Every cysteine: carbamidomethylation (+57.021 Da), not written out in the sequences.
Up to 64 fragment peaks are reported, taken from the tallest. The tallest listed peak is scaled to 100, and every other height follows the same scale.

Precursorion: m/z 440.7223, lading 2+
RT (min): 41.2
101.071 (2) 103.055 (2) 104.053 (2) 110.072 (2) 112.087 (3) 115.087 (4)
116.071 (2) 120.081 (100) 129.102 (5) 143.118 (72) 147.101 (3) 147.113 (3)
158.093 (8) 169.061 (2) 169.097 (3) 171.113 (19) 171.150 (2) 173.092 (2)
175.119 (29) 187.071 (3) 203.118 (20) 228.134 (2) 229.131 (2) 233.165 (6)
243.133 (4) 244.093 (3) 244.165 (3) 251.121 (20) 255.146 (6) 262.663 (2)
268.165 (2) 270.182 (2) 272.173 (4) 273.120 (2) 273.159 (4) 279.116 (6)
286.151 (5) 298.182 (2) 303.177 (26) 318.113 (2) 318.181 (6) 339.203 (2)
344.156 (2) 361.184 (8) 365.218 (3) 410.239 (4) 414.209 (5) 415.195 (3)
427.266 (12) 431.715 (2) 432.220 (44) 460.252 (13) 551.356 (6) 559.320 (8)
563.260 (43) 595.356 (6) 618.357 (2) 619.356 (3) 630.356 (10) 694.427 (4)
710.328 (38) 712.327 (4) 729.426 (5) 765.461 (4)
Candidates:
* GLFMEGAR: very strong
PTMs: none; Formula: C38H61N11O11S; Precursor error: +3.1 ppm; Bonds covered: 5 of 7; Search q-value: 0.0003; Protein match: Uncharacterized protein (CHLRE_09g392282v5, A0A2K3DE97); Protein positions: 4058-4065; Species: Chlamydomonas reinhardtii; Observed mass: 879.430 Da; Residues whose order the peaks leave open: G1-L2, G6-A7
Peak identities:
101.071 (2) [?] 103.055 (2) [?] 104.053 (2) [immonium M] 110.072 (2) [?] 112.087 (3) [immonium R-17] 115.087 (4) [?]
116.071 (2) [?] 120.081 (100) [immonium F] 129.102 (5) [?] 143.118 (72) [a2] 147.101 (3) [?] 147.113 (3) [?]
158.093 (8) [y1-17] 169.061 (2) [internal EG-18] 169.097 (3) [?] 171.113 (19) [b2] 171.150 (2) [?] 173.092 (2) [?]
175.119 (29) [y1] 187.071 (3) [internal EG] 203.118 (20) [?] 228.134 (2) [?] 229.131 (2) [y2-17] 233.165 (6) [?]
243.133 (4) [?] 244.093 (3) [?] 244.165 (3) [?] 251.121 (20) [internal FM-28] 255.146 (6) [?] 262.663 (2) [?]
268.165 (2) [?] 270.182 (2) [?] 272.173 (4) [?] 273.120 (2) [?] 273.159 (4) [?] 279.116 (6) [internal FM]
286.151 (5) [y3-17] 298.182 (2) [?] 303.177 (26) [y3] 318.113 (2) [internal MEG] 318.181 (6) [b3] 339.203 (2) [?]
344.156 (2) [?] 361.184 (8) [?] 365.218 (3) [?] 410.239 (4) [?] 414.209 (5) [y4-18] 415.195 (3) [y4-17]
427.266 (12) [?] 431.715 (2) [prec-18(2+)] 432.220 (44) [y4] 460.252 (13) [?] 551.356 (6) [?] 559.320 (8) [?]
563.260 (43) [y5] 595.356 (6) [?] 618.357 (2) [?] 619.356 (3) [?] 630.356 (10) [?] 694.427 (4) [?]
710.328 (38) [y6] 712.327 (4) [?] 729.426 (5) [?] 765.461 (4) [?]

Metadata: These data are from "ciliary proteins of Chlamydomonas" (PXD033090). Derived from Chlamydomonas reinhardtii. The sample: strain: 21gr (CC-1690, mt+); genotype: wild type; material: cilia. Protease for the digest: trypsin. Spectra from Q Exactive HF, fragmentation method HCD.